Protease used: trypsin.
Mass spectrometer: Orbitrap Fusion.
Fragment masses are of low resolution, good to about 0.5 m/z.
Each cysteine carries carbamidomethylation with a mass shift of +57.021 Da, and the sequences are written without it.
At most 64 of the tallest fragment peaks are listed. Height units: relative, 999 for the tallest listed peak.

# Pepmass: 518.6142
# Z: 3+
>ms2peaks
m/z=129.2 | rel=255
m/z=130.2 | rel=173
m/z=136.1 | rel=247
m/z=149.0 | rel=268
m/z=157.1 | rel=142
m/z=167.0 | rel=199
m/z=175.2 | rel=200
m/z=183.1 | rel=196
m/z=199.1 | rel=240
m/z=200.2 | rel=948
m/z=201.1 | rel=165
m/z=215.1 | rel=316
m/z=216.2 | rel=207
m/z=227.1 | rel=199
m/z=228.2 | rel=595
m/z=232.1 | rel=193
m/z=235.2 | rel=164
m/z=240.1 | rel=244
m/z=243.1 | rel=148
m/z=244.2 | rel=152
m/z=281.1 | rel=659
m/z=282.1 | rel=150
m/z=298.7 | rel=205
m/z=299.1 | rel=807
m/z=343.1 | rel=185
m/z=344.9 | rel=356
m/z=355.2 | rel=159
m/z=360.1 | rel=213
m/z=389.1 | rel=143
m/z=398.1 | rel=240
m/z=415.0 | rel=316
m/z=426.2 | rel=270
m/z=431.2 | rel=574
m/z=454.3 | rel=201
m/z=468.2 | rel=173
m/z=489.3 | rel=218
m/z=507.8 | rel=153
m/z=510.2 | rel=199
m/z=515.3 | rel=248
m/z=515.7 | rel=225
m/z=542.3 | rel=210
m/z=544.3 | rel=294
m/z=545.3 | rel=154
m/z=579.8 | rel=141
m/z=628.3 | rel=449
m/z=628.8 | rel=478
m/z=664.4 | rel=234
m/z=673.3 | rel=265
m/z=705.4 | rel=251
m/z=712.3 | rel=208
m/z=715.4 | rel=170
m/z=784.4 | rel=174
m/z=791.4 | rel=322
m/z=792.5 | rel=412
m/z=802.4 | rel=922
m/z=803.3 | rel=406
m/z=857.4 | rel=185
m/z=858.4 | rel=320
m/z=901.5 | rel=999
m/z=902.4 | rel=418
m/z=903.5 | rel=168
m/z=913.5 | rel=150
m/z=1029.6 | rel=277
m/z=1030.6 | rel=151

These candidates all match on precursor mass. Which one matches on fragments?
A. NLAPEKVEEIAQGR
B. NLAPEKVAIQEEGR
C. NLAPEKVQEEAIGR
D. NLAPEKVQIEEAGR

The answer is A.

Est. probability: 0.99
Interpreted peaks:
mz,ion
175.2,y1
232.1,y2
360.1,y3
431.2,y4
544.3,y5
673.3,y6
802.4,y7
901.5,y8
1029.6,y9
515.3,y9++
579.8,y10++
628.8,y11++
664.4,y12++
228.2,b2
299.1,b3
157.1,y1-H2O
215.1,y2-NH3
784.4,y7-H2O
200.2,a2
803.3,y7 M+1
902.4,y8 M+1
1030.6,y9 M+1